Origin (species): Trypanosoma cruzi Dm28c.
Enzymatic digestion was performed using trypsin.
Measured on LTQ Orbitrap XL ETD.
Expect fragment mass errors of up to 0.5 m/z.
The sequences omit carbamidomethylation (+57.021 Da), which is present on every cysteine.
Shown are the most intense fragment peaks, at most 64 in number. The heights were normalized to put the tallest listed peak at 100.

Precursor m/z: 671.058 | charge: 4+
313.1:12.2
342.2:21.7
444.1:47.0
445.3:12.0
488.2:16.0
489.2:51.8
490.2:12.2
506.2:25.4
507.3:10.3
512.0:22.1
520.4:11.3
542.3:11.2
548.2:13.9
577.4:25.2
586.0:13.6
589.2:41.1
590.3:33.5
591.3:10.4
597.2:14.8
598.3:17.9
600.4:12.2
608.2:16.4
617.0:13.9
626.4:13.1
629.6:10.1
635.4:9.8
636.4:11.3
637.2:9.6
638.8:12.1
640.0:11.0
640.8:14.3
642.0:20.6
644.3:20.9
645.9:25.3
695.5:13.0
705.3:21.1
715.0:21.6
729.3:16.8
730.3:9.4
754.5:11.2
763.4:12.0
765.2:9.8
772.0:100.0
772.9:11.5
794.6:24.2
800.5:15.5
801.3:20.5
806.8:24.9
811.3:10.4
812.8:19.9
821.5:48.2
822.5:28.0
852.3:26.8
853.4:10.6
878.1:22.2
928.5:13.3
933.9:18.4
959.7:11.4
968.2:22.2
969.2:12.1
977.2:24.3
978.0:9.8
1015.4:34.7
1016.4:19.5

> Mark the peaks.
y4 = 597.2, y11++ = 715.0, y12++ +N = 772.0, y13++ +V = 821.5, y14++ +L = 878.1, y15++ +T = 928.5, y16++ +P = 977.2, b5 = 598.3, b6 +M = 729.3, b13++ = 765.2, b6 iso1 = 730.3

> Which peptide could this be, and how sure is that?
YTSDMMPTLVNQFNTPEDEHRR 99%

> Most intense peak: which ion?
At m/z 772.0: y12++, corresponding to the last 12 residues (NQFNTPEDEHRR), charge 2+.